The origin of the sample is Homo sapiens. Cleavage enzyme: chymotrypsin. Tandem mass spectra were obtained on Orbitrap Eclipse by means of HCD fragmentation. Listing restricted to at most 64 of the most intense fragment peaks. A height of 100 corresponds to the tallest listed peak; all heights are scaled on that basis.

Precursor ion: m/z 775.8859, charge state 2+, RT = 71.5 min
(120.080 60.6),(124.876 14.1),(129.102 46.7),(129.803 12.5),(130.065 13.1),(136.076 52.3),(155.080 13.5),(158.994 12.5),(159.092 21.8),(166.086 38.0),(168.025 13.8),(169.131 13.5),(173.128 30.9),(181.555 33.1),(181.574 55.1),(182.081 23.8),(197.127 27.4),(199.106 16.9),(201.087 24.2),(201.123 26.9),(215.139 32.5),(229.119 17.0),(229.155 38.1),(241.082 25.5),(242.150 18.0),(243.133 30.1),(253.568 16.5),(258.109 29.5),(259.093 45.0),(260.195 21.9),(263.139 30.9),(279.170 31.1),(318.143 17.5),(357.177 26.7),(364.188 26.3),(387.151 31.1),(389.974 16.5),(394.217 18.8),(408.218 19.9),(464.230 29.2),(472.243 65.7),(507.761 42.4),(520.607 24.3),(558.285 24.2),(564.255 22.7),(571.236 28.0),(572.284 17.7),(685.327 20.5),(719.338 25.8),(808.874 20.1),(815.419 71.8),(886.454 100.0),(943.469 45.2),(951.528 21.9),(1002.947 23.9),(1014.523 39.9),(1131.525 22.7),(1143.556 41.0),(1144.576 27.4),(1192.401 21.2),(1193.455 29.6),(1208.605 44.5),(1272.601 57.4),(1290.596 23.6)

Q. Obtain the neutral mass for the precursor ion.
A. 1549.757 Da, calculated as (m/z − 1.00728) × 2.

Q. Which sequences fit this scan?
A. M[Oxidation]AVRNNLAGAEELF [very strong]

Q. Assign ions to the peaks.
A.
* 886.454 = b8
* 815.419 = b7
* 472.243 = b9(2+)
* 120.080 = immonium F
* 1272.601 = b12
* 943.469 = b9
* 1208.605 = b12-CH4SO
* 507.761 = b10(2+)
* 1143.556 = b11
* 1014.523 = b10
* 166.086 = y1
* 387.151 = int(GAEE)
* 279.170 = y2
* 258.109 = int(GAE)
* 408.218 = y3
* 242.150 = int(LAG)
* 572.284 = b11(2+)
* 318.143 = b3
* 155.080 = b2-CH4SO

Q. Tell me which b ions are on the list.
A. b3, b7, b8, b9, b10, b11 and b12.

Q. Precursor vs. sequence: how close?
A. Since the calculated m/z is 775.8852, the error works out to +0.9 ppm.